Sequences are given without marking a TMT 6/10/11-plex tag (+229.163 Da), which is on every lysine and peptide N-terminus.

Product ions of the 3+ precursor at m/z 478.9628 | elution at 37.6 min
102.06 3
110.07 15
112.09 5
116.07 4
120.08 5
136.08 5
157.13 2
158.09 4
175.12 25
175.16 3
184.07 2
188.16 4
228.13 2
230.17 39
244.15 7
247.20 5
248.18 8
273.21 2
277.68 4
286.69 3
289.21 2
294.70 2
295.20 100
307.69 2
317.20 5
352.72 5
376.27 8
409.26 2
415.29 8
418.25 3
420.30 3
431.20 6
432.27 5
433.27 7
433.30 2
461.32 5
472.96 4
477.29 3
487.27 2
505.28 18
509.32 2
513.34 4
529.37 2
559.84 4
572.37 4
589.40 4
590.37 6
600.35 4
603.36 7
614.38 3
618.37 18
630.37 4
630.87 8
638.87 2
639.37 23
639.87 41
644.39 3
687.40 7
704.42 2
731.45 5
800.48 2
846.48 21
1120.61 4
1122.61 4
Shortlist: {"STSIIN(+0.98)GKR": "very strong"}
Chemical formula: C56[13C]8H113N15[15N]2O19
Precursor mass error: +4.0 ppm
Matched intensity: 59%
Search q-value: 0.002
From protein: Heat shock protein DnaJ homologue Pfj4 (pfj4, Q9GUX2)
Organism: Plasmodium falciparum
Marked peaks:
| m/z | ion |
|---|---|
| 112.09 | imm R-NH3 |
| 158.09 | y1-NH3 |
| 175.12 | y1 |
| 230.17 | intact tag |
| 286.69 | y3-NH3++ |
| 289.21 | a1 |
| 295.20 | y3++ |
| 317.20 | b1 |
| 352.72 | y4++ |
| 409.26 | y5++ |
| 415.29 | GK internal |
| 418.25 | b2 |
| 472.96 | prec-H2O+++ |
| 477.29 | a3 |
| 487.27 | b3-H2O |
| 505.28 | b3 |
| 509.32 | y7++ |
| 559.84 | y8++ |
| 572.37 | y3-NH3 |
| 589.40 | y3 |
| 590.37 | a4 |
| 600.35 | b4-H2O |
| 618.37 | b4 |
| 687.40 | y4-NH3 |
| 704.42 | y4 |
| 731.45 | b5 |
| 800.48 | y5-NH3 |
| 846.48 | b6 |

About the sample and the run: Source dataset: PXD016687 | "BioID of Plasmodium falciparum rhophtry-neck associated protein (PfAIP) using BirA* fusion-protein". Sampled organism(s): Plasmodium falciparum. The study characterises the rhoptry protein ARO and its interacting protein AIP in Plasmodium falciparum and their role in red blood cell invasion. Proximity biotinylation (DiQ-BioID) was used: parasites expressing PfAIP-2xFKBP-GFP and a mCherry-FRB-BirA* ligase were split into rapalog-treated and untreated cultures, biotinylated proteins were enriched and compared by TMT labelling. Experimental condition: material: schizont-infected erythrocytes; genotype: PfAIP-2xFKBP-GFP with mCherry-FRB-BirA* ligase; extract: streptavidin enrichment of biotinylated proteins; method: TMT labelling, nanoLC-MS/MS Q Exactive Plus, positive DDA; mixed samples: rapalog-treated and untreated. Protein cleavage by trypsin.